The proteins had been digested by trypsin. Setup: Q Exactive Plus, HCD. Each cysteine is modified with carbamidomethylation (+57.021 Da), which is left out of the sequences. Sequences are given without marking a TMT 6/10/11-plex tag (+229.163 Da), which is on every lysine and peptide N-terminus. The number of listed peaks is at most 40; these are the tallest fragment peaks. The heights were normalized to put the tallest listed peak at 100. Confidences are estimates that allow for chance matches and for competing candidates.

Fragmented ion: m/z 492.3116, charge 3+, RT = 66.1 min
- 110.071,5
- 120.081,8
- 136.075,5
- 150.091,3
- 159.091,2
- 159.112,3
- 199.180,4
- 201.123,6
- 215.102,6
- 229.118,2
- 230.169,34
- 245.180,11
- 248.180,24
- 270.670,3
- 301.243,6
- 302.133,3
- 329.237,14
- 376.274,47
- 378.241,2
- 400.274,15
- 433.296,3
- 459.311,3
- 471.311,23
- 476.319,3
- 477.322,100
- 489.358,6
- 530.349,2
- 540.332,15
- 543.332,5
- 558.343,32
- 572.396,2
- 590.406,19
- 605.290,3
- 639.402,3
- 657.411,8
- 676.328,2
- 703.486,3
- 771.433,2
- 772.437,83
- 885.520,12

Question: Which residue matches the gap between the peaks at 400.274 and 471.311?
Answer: It works out to 71.037, which fits alanine (A) (residue mass 71.037).

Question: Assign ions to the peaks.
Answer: 376.274: y1, 477.322: y2, 590.406: y3, 703.486: y4, 329.237: b1, 400.274: b2, 471.311: b3, 558.343: b4, 657.411: b5, 772.437: b6, 885.520: b7, 459.311: y2-H2O, 572.396: y3-H2O, 540.332: b4-H2O, 639.402: b5-H2O, 301.243: a1, 530.349: a4, 201.123: internal DL-CO, 215.102: internal VD, 229.118: internal DL, 302.133: internal SVD, 230.169: intact tag

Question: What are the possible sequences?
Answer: VAASVDLITK, probability 0.99

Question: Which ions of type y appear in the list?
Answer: y1, y2, y3 and y4.

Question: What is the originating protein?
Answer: Fatty acid synthase (Fasn, P19096), residues 2390 to 2399.

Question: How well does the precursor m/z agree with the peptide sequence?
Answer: The expected m/z is 492.3130, making the error -2.9 ppm.